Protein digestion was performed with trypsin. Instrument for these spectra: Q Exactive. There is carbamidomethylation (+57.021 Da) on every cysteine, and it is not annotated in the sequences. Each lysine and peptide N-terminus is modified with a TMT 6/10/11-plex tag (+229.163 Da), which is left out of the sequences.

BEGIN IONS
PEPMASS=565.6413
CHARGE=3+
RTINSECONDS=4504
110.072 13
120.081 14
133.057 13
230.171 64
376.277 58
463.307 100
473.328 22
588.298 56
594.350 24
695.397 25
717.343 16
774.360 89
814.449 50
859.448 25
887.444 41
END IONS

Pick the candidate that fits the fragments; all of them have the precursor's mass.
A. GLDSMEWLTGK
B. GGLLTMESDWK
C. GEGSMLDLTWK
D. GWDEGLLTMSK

The peptide is GWDEGLLTMSK (D).

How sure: 0.99
Fragment annotation:
y1+ 376.277
y2+ 463.307
y3+ 594.350
y4+ 695.397
b3+ 588.298
b4+ 717.343
b5+ 774.360
b6+ 887.444
a6+ 859.448
intact tag 230.171